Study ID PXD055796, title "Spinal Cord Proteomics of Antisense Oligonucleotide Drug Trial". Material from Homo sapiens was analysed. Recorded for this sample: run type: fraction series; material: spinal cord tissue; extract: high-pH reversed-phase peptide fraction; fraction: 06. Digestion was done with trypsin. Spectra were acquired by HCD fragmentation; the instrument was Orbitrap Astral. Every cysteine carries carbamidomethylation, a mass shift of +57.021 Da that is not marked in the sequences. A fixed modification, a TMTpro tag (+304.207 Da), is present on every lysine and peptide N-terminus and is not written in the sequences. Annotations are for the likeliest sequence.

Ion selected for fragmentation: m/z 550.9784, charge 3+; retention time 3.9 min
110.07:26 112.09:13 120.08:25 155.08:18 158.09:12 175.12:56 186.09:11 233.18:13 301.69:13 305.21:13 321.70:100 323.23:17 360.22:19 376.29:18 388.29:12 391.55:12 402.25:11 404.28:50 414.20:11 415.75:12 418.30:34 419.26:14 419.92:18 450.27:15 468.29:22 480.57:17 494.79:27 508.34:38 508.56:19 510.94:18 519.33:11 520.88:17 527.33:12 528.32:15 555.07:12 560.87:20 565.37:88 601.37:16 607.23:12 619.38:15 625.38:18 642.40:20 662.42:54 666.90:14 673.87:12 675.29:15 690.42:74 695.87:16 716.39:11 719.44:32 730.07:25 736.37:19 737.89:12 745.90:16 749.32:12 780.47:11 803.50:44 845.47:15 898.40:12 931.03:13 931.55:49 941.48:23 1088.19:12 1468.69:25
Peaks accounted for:
ion	m/z
y1 +R	175.12
y5	642.40
y5++	321.70
b1 +L	418.30
b2 +F	565.37
y1-NH3	158.09
y4-H2O	527.33
y4-NH3	528.32
y5-NH3	625.38
y8-NH3	941.48
int. PTLR	468.29
immonium R-NH3	112.09
immonium F	120.08
cleaved tag	305.21
Proposed peptide: LFQSNDPTLRR, confident, 98%
Source protein: Coatomer subunit gamma-1 (COPG1, Q9Y678); Position in protein: 76-86; Protein's organism: Homo sapiens; Observed mass: 1649.913 Da; Residues whose order the peaks leave open: Q3-D6, P7-R10
Probable co-eluting peptide: NVTAIQGPGGK/3 at m/z 550.66, with y2 508.34, y4 662.42, y5 719.44, b5 803.50, b6 931.55